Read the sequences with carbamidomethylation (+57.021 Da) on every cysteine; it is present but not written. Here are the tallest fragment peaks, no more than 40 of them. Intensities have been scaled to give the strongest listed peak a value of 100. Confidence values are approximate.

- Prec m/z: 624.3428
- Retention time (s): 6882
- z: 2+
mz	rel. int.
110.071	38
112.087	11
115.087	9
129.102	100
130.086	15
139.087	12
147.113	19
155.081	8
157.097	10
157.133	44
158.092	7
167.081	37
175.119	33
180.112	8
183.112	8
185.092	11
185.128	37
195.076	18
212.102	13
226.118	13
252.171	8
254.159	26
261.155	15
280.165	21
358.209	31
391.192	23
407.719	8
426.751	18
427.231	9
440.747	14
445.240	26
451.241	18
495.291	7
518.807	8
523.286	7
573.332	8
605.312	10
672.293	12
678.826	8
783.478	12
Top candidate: IAIS[Phospho]PLKSPNK
Est. probability: 0.99
Elemental formula: C53H95N14O18P; Share of listed intensity explained: 46%; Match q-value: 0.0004; Source protein: Protein lin-54 homolog (LIN54, Q6MZP7); Observed mass: 1246.671 Da; Stretches of unproven order: I1-A2, I3-S4, P5-L6
What each peak is: 129.102 y1-H2O | 157.133 a2 | 185.128 b2 | 358.209 y3 | 445.240 y4 | 147.113 y1 | 426.751 y8-H3PO4^2+ | 261.155 y2 | 130.086 y1-NH3 | 783.478 y7 | 427.231 y4-H2O | 518.807 y10-H3PO4^2+ | 573.332 y5

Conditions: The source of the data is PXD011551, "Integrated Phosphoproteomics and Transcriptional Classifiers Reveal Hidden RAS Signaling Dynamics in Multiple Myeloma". The origin of the sample is Homo sapiens. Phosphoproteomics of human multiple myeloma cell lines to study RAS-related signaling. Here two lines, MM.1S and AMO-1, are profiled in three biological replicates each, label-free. Conditions of this sample: health: multiple myeloma; strain: MM.1S; extract: phosphopeptide enrichment (Fe3+-IMAC). The digestion used trypsin. Spectra were acquired by HCD fragmentation; the instrument was Q Exactive Plus.